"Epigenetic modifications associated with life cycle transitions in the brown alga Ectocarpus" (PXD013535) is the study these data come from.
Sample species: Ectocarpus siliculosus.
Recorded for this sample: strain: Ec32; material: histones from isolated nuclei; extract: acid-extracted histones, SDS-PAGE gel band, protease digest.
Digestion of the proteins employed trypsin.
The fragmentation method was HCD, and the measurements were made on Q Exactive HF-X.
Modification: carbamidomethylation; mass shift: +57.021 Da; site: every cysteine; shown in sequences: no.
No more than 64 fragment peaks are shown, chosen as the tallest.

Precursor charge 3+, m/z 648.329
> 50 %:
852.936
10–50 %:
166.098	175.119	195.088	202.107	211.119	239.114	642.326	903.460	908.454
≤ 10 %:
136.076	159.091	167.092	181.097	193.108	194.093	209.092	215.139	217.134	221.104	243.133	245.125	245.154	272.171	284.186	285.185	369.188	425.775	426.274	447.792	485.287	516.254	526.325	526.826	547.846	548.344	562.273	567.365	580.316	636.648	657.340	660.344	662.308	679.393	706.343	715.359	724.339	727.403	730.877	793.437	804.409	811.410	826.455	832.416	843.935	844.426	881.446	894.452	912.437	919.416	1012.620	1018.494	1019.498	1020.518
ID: HTPFFSNYRPQFFVR
Confidence in the match: 0.99
Mods: none; Molecular formula: C94H127N25O21; Theoretical neutral mass: 1941.9638 Da; Bond coverage: 7 of 14; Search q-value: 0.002; Neutral mass: 1941.965 Da
Fragment annotation: Imm-Y 136.076; y1 175.119; a2 211.119; b2-H2O 221.104; b2 239.114; p-H2O³⁺ 642.326; y10²⁺ 657.340; y11²⁺ 730.877; y6 793.437; y12²⁺ 804.409; y13-H2O²⁺ 843.935; y13-NH3²⁺ 844.426; y13²⁺ 852.936; y14-H2O²⁺ 894.452; y14²⁺ 903.460